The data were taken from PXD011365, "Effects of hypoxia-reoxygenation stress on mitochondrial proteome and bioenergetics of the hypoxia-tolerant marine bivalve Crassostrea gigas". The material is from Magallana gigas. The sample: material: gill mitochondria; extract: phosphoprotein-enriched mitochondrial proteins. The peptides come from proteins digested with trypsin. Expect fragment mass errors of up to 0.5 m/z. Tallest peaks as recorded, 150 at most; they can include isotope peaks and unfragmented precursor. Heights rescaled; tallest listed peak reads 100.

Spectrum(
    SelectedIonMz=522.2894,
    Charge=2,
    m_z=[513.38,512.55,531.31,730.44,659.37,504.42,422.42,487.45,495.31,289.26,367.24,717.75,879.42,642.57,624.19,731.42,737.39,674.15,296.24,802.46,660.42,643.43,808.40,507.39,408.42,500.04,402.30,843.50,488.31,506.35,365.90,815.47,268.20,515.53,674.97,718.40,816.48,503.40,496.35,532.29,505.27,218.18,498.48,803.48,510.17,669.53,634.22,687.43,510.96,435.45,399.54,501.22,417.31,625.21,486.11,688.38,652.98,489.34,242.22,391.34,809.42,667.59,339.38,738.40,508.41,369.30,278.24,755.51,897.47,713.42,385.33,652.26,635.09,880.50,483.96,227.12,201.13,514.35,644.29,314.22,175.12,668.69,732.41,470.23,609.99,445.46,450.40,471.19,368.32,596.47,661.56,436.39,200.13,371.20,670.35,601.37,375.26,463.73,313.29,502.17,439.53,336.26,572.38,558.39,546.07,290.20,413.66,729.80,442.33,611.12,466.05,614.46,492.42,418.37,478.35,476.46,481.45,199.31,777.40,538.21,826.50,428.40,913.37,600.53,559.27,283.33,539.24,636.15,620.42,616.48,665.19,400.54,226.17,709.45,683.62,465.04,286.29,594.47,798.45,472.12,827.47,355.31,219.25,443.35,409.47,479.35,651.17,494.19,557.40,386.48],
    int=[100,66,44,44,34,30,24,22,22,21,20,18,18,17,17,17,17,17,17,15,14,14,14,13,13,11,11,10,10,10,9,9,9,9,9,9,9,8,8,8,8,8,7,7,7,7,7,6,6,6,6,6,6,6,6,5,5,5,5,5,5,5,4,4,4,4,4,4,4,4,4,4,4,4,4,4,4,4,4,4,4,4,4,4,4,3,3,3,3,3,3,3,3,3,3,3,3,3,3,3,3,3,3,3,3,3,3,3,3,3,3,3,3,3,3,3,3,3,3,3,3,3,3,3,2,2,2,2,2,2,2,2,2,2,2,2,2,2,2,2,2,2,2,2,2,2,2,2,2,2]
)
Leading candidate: EAIAQEIAAK
Est. probability: 0.99
PTMs: none
Calculated mass: 1042.5659 Da
Error: -1.6 ppm
Backbone bonds with an ion: 7 of 9
Precursor neutral mass: 1042.564 Da
Assignments: y2 218.18, y3 289.26, b3-H2O 296.24, b3 314.22, y7++ 365.90, b4-H2O 367.24, b4-H2O 13C 368.32, y4 402.30, y8++ 422.42, b5-H2O 495.31, b5-H2O 13C 496.35, y5 531.31, y5 13C 532.29, y6 659.37, y6 13C 660.42, y7 730.44, y7 13C 731.42, b7-H2O 737.39, b7 755.51, b8-H2O 808.40, y8 843.50, b9-H2O 879.42